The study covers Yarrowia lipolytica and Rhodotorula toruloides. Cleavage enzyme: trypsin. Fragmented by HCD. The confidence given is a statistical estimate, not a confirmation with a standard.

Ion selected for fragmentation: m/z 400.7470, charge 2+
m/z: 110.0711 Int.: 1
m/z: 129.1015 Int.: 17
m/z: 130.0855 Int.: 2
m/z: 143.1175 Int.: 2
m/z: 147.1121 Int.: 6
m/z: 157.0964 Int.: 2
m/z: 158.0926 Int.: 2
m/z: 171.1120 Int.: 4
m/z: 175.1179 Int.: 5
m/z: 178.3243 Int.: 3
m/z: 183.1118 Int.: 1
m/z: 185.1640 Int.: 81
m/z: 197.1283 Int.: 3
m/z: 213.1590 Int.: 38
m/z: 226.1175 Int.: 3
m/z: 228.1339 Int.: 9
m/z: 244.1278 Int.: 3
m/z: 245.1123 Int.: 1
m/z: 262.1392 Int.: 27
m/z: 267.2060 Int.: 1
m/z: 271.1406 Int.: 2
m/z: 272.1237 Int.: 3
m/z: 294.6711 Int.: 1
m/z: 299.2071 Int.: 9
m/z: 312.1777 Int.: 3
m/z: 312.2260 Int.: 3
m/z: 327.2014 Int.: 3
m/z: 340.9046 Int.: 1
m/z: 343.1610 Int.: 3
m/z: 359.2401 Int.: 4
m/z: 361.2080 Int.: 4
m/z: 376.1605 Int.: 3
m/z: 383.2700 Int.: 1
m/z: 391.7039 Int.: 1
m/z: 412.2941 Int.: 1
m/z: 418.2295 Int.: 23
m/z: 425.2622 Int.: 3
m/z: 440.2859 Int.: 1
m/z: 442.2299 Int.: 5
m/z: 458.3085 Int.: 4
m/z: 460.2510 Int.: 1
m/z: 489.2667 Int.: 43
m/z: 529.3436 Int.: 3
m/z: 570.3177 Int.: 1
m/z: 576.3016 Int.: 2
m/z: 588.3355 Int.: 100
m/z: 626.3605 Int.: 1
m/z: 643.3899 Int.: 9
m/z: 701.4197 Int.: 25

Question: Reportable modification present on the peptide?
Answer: No, nothing to report.

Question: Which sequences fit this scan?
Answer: VLVAGVDK
Estimated confidence: 99%
Also possible: nothing close

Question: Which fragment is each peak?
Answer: 129.1015 -> y1-18, 130.0855 -> y1-17, 143.1175 -> VA-28 internal, 147.1121 -> y1, 157.0964 -> GV internal, 171.1120 -> VA internal, 185.1640 -> a2, 213.1590 -> b2, 228.1339 -> VAG internal, 244.1278 -> y2-18, 245.1123 -> y2-17, 262.1392 -> y2, 272.1237 -> GVD internal, 294.6711 -> y6(2+), 312.2260 -> b3, 327.2014 -> VAGV internal, 343.1610 -> AGVD internal, 361.2080 -> y3, 412.2941 -> a5, 418.2295 -> y4, 440.2859 -> b5, 489.2667 -> y5, 588.3355 -> y6, 701.4197 -> y7